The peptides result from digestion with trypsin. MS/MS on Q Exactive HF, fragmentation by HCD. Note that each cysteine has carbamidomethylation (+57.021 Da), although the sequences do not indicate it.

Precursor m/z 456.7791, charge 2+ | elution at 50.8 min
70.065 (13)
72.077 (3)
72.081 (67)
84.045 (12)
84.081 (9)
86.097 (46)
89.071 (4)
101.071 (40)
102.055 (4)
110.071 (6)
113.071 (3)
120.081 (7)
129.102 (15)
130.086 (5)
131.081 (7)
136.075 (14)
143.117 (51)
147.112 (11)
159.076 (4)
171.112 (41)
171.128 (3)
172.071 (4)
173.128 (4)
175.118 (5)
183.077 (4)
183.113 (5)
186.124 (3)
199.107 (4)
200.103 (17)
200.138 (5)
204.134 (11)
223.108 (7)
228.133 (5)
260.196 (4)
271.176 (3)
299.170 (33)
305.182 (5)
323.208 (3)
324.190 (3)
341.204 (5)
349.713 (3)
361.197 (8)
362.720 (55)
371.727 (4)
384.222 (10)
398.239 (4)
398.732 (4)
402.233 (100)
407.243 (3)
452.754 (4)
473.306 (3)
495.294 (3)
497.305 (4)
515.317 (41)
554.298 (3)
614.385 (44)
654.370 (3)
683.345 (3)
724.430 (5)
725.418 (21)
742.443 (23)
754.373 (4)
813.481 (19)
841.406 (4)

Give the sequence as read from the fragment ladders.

Precursor (2+) at m/z 456.7791: neutral mass 911.544 Da.

We read the y series from the C-terminus, starting from water plus a proton (19.018):
y1 147.112: +128.094 = K
y2 204.134: +57.022 = G
y3 305.182: +101.048 = T
y4 402.233: +97.051 = P
y5 515.317: +113.084 = L/I
y6 614.385: +99.068 = V
y7 742.443: +128.058 = Q
y8 813.481: +71.038 = A
Subtract the last y ion from the whole peptide (MH+): 99.07 = V

b ladder, starting at 1.007 for a proton, read from the N-terminus:
b2 171.112: +170.105 = a gap that could be A + V, or G + L/I
b3 299.170: +128.058 = Q
b4 398.239: +99.069 = V

The matched sequence, VAQVLPTGK, has a theoretical mass of 911.544 Da. Telling L from I takes more than these masses.

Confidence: 99%
Ions assigned: 70.07 imm. P | 72.08 imm. V | 84.05 imm. Q-NH3 | 84.08 imm. K-NH3 | 86.10 imm. L/I | 101.07 imm. Q | 129.10 y1-H2O | 130.09 y1-NH3 | 131.08 internal TG-CO | 143.12 a2 | 147.11 y1 | 159.08 internal TG | 171.11 b2 | 186.12 y2-H2O | 199.11 internal PT | 200.10 internal AQ | 200.14 internal QV-CO | 204.13 y2 | 228.13 internal QV | 271.18 a3 | 299.17 b3 | 305.18 y3 | 362.72 y7-H2O^2 | 371.73 y7^2 | 384.22 y4-H2O | 398.24 b4 | 398.73 y8-NH3^2 | 402.23 y4 | 407.24 y8^2 | 497.31 y5-H2O | 515.32 y5 | 614.39 y6 | 724.43 y7-H2O | 725.42 y7-NH3 | 742.44 y7 | 813.48 y8